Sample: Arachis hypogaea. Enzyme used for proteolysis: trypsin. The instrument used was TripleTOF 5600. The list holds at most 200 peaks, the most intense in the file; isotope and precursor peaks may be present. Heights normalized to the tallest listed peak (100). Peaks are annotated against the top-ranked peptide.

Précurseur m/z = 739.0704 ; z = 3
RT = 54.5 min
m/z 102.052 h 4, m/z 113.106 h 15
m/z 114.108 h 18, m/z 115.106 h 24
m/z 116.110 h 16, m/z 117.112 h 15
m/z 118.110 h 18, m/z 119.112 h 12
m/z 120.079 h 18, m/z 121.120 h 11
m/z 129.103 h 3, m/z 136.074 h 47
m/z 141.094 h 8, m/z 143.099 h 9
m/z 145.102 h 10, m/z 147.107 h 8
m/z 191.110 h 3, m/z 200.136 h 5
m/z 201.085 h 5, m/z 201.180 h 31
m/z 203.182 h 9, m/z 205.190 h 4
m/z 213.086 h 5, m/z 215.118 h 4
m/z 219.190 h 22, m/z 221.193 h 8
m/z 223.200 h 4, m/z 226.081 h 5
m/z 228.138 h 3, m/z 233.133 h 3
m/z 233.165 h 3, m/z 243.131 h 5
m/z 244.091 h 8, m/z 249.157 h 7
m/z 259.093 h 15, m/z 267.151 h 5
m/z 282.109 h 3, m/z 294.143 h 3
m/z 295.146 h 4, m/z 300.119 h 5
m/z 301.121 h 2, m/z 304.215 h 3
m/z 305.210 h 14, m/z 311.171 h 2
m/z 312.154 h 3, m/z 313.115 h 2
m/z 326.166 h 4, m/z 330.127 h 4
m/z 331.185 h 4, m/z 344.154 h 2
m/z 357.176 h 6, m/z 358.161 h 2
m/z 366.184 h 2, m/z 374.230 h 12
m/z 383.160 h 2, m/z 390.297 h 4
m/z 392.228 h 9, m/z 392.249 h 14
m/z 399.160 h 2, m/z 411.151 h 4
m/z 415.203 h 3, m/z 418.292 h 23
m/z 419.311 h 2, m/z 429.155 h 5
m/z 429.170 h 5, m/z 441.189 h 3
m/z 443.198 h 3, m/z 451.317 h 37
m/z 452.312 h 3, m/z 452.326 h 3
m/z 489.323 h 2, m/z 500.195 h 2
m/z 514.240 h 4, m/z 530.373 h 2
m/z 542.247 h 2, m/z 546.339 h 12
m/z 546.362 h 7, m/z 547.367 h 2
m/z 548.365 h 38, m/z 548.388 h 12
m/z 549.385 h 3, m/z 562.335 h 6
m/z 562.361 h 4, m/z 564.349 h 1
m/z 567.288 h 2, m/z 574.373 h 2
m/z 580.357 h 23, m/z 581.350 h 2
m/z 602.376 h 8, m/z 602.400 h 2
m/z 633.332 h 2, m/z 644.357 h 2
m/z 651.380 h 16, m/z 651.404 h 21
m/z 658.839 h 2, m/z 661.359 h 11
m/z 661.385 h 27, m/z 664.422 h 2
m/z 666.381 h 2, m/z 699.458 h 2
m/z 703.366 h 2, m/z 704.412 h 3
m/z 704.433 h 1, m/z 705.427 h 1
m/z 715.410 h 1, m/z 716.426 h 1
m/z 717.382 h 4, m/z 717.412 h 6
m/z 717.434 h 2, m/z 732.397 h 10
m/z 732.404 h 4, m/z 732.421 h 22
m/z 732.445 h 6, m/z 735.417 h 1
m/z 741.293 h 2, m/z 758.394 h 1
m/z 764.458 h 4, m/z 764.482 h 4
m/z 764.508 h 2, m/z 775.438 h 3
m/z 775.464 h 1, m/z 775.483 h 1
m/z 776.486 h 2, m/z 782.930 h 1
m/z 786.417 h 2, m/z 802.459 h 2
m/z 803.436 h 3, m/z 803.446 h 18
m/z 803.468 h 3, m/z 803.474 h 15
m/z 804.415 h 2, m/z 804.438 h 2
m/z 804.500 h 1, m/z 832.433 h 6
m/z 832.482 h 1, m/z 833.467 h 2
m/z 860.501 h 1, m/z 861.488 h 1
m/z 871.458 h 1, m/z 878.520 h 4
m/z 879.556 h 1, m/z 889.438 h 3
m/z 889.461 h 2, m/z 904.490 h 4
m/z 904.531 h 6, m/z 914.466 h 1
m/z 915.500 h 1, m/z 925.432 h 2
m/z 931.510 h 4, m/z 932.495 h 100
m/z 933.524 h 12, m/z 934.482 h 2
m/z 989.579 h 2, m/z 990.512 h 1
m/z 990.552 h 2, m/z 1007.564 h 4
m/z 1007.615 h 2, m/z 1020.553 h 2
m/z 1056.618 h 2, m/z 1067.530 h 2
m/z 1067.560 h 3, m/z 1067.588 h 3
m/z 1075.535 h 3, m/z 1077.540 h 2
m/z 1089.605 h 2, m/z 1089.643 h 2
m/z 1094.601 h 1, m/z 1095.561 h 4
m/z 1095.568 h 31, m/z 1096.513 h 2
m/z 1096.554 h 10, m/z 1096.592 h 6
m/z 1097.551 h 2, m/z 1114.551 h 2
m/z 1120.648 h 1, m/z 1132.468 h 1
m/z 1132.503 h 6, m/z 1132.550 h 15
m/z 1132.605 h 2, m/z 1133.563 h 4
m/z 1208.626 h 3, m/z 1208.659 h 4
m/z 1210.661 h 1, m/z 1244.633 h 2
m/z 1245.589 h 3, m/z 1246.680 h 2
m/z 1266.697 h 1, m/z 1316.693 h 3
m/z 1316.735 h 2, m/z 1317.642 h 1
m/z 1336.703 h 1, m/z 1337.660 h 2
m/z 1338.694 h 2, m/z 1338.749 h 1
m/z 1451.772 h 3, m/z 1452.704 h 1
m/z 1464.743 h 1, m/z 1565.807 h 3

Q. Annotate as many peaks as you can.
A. {"451.317": "y1+ +K(+304.21)", "580.357": "y2+ +E", "651.404": "y3+ +A", "764.482": "y4+ +L", "878.520": "y5+ +N", "1007.564": "y6+ +E", "1120.648": "y7+ +I", "418.292": "b1+ +(+304.21)-L", "546.362": "b2+ +Q", "661.385": "b3+ +D", "732.421": "b4+ +A", "803.446": "b5+ +A", "932.495": "b6+ +E", "1095.561": "b7+ +Y", "1208.659": "b8+ +I", "562.361": "y2-H2O+", "374.230": "y4-NH3++", "860.501": "y5-H2O+", "861.488": "y5-NH3+", "990.552": "y6-NH3+", "1266.697": "y8-NH3+", "644.357": "b3-NH3+", "786.417": "b5-NH3+", "1077.540": "b7-H2O+", "390.297": "a1+", "775.464": "a5+", "1067.560": "a7+", "357.176": "int. IEN", "136.074": "immonium Y", "305.210": "tag ion", "113.106": "tag reporter", "114.108": "tag reporter", "115.106": "tag reporter", "116.110": "tag reporter", "117.112": "tag reporter", "118.110": "tag reporter", "119.112": "tag reporter", "121.120": "tag reporter", "547.367": "b2+ isotope"}

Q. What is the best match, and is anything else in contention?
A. (+304.21)-LQDAAEYIENLAEK(+304.21), probability 99%

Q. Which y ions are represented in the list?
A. y1, y2, y3, y4, y5, y6 and y7.

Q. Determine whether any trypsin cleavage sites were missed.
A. No site was missed.

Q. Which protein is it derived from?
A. Uncharacterized protein (Ahy_B07g086242, A0A444Y998), residues 173 to 186; it is shared, with other genes numbering 1.